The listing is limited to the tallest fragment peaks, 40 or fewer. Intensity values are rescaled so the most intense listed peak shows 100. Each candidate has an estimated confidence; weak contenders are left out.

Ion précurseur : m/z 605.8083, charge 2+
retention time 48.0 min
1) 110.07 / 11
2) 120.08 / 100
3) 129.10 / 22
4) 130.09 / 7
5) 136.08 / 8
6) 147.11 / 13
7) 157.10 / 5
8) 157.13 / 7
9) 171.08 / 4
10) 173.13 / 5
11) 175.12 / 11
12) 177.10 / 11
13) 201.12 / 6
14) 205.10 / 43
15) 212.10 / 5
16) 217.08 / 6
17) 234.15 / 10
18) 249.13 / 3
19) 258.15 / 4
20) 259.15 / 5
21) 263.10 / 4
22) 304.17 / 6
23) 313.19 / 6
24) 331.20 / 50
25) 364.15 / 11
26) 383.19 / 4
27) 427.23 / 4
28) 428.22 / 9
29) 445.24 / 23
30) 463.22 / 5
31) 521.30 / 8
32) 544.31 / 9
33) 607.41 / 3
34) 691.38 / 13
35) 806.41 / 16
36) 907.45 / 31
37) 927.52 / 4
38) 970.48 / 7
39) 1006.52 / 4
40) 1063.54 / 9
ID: FGVTDFVNPSK
Confidence: 0.99
Formula: C56H83N13O17; Precursor mass error: -0.8 ppm; Explained intensity: 85%; Bonds covered: 10 of 10; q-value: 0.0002; Order not shown by the fragments: none
Labelled peaks:
1) 110.07 / 11 [unknown]
2) 120.08 / 100 [F immonium]
3) 129.10 / 22 [y(1)-H2O]
4) 130.09 / 7 [y(1)-NH3]
5) 136.08 / 8 [unknown]
6) 147.11 / 13 [y(1)]
7) 157.10 / 5 [GV internal]
8) 157.13 / 7 [unknown]
9) 171.08 / 4 [unknown]
10) 173.13 / 5 [VT-CO internal]
11) 175.12 / 11 [unknown]
12) 177.10 / 11 [a(2)]
13) 201.12 / 6 [VT internal]
14) 205.10 / 43 [b(2)]
15) 212.10 / 5 [NP internal]
16) 217.08 / 6 [TD internal]
17) 234.15 / 10 [y(2)]
18) 249.13 / 3 [unknown]
19) 258.15 / 4 [GVT internal]
20) 259.15 / 5 [unknown]
21) 263.10 / 4 [DF internal]
22) 304.17 / 6 [b(3)]
23) 313.19 / 6 [y(3)-H2O]
24) 331.20 / 50 [y(3)]
25) 364.15 / 11 [TDF internal]
26) 383.19 / 4 [unknown]
27) 427.23 / 4 [y(4)-H2O]
28) 428.22 / 9 [y(4)-NH3]
29) 445.24 / 23 [y(4)]
30) 463.22 / 5 [VTDF internal]
31) 521.30 / 8 [unknown]
32) 544.31 / 9 [y(5)]
33) 607.41 / 3 [unknown]
34) 691.38 / 13 [y(6)]
35) 806.41 / 16 [y(7)]
36) 907.45 / 31 [y(8)]
37) 927.52 / 4 [unknown]
38) 970.48 / 7 [unknown]
39) 1006.52 / 4 [y(9)]
40) 1063.54 / 9 [y(10)]

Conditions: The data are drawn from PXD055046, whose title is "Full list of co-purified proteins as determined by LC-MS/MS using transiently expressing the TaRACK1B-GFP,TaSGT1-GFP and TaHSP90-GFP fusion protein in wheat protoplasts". Sample species: Triticum aestivum. The sample: material: protoplasts; genotype: transient expression of TaSGT1-GFP; treatment: bait TaSGT1-GFP; time: 16 h after transfection; extract: immunoprecipitation eluate. The sample was digested using trypsin. The peptide ions were fragmented by HCD.